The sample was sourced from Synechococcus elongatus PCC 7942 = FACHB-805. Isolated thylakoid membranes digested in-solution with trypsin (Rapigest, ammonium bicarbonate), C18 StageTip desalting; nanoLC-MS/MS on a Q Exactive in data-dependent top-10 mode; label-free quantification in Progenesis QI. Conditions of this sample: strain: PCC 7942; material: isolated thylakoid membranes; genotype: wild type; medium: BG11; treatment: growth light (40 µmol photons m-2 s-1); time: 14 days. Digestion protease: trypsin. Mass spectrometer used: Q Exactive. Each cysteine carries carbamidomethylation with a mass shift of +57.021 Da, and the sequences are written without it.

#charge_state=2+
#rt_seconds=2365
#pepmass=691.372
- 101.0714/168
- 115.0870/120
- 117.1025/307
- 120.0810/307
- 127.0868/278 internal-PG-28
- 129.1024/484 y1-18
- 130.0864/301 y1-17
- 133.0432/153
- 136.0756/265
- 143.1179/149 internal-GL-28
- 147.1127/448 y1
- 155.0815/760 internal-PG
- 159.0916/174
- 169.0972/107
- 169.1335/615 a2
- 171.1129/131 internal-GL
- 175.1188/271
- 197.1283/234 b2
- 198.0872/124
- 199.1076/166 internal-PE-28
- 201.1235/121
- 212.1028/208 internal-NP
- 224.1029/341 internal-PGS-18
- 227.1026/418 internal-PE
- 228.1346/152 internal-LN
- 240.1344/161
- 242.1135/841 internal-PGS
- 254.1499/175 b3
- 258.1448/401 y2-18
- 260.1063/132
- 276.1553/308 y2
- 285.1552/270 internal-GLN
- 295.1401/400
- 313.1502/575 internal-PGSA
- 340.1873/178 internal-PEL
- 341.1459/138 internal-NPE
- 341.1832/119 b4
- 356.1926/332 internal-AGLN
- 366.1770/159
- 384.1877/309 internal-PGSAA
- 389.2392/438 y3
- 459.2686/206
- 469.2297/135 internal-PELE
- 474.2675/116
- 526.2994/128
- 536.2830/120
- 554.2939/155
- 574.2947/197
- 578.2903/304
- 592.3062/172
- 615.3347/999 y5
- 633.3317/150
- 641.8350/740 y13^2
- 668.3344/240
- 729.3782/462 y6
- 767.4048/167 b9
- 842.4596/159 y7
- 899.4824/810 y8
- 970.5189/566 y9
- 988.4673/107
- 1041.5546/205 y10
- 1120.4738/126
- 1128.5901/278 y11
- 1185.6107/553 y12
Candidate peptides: {"VPGSAAGLNPELEK": 0.99}
Mods: none
Chemical formula: C60H100N16O21
Calculated mass: 1380.7249 Da
Share of listed intensity explained: 74%
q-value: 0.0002
Order not shown by the fragments: P10-E11